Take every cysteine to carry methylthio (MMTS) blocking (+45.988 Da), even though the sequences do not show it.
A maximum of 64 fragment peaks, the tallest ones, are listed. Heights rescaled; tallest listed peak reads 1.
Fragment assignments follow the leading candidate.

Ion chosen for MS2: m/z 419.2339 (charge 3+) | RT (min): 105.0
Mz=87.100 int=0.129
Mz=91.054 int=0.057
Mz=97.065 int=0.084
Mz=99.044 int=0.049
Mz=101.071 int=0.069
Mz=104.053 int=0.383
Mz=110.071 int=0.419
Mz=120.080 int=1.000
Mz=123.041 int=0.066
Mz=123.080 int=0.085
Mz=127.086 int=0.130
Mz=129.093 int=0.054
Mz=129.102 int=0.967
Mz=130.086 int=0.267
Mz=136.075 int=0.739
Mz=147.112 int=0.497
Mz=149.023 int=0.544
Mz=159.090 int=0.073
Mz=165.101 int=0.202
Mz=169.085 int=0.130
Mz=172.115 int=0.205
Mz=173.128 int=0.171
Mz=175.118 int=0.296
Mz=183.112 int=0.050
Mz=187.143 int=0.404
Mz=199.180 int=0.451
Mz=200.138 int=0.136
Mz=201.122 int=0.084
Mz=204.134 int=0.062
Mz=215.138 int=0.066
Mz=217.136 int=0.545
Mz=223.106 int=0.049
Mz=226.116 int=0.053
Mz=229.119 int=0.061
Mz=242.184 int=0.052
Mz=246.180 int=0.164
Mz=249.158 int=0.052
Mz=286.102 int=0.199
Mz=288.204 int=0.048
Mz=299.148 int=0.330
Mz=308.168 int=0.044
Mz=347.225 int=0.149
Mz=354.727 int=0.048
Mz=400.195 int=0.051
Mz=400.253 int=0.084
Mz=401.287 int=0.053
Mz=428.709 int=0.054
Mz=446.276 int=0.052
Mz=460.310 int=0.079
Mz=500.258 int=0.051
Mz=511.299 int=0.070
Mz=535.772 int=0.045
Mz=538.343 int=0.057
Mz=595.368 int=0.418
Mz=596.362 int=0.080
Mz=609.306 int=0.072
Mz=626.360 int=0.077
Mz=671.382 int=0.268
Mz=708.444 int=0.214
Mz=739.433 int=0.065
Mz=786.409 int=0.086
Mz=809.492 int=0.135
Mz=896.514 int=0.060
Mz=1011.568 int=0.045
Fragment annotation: {"y1": 175.118, "y2": 288.204, "y3": 401.287, "y4": 538.343, "y5": 595.368, "y6": 708.444, "y6++": 354.727, "y7": 809.492, "y8": 896.514, "y9": 1011.568, "a2": 217.136, "int. LGH": 308.168, "imm. M": 104.053, "imm. H": 110.071}
Sequences that fit:
1. MIDSTLGHILR: 0.99
Modifications: none
Share of listed intensity explained: 23%
Bond coverage: 9 of 10
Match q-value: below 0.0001
Source protein: Inhibitory regulator protein IRA2 (IRA2, P19158)
Taxon: Saccharomyces cerevisiae
Measured neutral mass: 1254.680 Da

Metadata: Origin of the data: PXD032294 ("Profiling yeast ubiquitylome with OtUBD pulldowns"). The analysed material came from Saccharomyces cerevisiae. Sample conditions: material: whole cell lysate, affinity pulldown eluate; medium: YPD; time: mid-exponential phase. Protease used: trypsin. Note that the instrument was Q Exactive.